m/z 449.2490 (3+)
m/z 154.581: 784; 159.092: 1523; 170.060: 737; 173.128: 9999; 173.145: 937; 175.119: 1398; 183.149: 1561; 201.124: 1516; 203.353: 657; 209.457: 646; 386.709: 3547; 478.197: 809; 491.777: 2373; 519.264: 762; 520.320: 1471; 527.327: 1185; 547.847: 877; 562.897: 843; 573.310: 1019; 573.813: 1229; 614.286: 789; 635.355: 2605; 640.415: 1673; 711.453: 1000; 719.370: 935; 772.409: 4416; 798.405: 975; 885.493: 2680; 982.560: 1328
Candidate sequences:
1. SIYPLHDVFVR 0.90
Modifications: none | Precursor mass error: +4.6 ppm | Bond coverage: 7 of 10 | Cleavage: one end was not made by the enzyme
Matched peaks: y1 at 175.119, y4 at 520.320, y5 at 635.355, y6 at 772.409, y6++ at 386.709, y7 at 885.493, y8 at 982.560, y8++ at 491.777, y9++ at 573.310, b2 at 201.124, a2 at 173.128, y9++ 13C at 573.813

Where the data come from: Sample origin: Mus musculus. Protease used: trypsin. Mass spectrometer Orbitrap Exploris 480, fragmentation HCD.